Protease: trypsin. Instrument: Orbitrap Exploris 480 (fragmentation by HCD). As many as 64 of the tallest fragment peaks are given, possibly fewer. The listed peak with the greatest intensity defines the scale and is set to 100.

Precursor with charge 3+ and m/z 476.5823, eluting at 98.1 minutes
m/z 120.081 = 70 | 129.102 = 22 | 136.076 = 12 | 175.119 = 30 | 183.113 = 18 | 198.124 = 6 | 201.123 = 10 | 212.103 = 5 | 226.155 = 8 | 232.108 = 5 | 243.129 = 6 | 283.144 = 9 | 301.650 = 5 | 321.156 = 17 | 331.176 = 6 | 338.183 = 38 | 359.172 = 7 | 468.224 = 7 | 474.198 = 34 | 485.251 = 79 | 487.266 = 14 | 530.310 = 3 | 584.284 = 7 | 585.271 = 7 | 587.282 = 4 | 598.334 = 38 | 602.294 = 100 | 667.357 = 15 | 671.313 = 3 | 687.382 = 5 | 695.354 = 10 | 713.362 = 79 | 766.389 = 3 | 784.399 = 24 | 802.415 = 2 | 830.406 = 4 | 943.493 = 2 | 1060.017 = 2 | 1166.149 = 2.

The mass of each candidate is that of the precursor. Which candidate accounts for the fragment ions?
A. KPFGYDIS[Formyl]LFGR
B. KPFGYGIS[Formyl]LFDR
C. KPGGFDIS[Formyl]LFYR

The answer is C.

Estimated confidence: probable
Peak labels:
120.081,Imm-F
136.076,Imm-Y
175.119,y1
212.103,internal PGG
226.155,b2
243.129,y3^2
301.650,b6^2
321.156,y2-NH3
338.183,y2
359.172,internal PGGF
468.224,y3-NH3
474.198,internal PGGFD
485.251,y3
487.266,b5
584.284,b6-H2O
585.271,b6-NH3
587.282,internal PGGFDI
598.334,y4
602.294,b6
695.354,y5-H2O
713.362,y5
802.415,a8
830.406,b8
943.493,b9